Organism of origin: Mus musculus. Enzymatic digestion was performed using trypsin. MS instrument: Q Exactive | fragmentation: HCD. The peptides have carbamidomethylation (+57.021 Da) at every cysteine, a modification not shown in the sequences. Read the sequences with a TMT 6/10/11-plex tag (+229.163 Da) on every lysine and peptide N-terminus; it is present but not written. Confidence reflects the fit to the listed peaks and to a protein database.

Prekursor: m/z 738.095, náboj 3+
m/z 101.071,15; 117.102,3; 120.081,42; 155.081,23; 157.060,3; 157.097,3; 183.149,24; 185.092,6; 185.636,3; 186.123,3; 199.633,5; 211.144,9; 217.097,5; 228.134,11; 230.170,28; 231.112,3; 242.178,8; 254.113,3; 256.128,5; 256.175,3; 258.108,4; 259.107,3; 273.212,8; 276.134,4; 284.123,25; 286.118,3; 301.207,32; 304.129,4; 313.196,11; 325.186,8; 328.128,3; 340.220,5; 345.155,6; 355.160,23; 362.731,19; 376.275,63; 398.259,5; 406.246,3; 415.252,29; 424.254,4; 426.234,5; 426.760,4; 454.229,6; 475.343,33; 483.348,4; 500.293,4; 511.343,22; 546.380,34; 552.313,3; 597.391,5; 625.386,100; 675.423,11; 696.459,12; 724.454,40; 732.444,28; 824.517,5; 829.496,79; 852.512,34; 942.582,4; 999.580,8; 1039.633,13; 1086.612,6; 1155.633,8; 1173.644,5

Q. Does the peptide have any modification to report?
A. Modifications to report: none.

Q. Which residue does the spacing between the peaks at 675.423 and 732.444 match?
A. Gap of 57.021 observed, consistent with residue mass 57.021 for glycine (G).

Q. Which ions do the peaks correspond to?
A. 376.28 is y1 +K; 475.34 is y2 +V; 546.38 is y3 +A; 675.42 is y4 +E; 732.44 is y5 +G; 829.50 is y6 +P; 415.25 is y6 2+; 942.58 is y7 +L; 1039.63 is y8 +P; 301.21 is b1 +A; 398.26 is b2 +P; 511.34 is b3 +L; 625.39 is b4 +N; 724.45 is b5 +V; 852.51 is b6 +Q; 999.58 is b7 +F; 1086.61 is b8 +S; 1173.64 is b9 +S; 406.25 is y6-H2O 2+; 1155.63 is b9-H2O; 273.21 is a1; 483.35 is a3; 597.39 is a4; 696.46 is a5; 824.52 is a6; 155.08 is int(PG); 157.10 is int(SP-CO); 183.15 is int(PL-CO); 185.09 is int(SP); 211.14 is int(PL); 228.13 is int(LN); 258.11 is int(GEA); 276.13 is int(QF); 284.12 is int(PGE); 325.19 is int(PLN); 355.16 is int(PGEA); 424.25 is int(PLNV); 454.23 is int(PGEAV); 552.31 is int(PLNVQ); 101.07 is immonium Q; 120.08 is immonium F; 230.17 is tag ion

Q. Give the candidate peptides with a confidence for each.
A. APLNVQFSSPLPGEAVK
Reliability: 99%

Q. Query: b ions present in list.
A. b1, b2, b3, b4, b5, b6, b7, b8 and b9.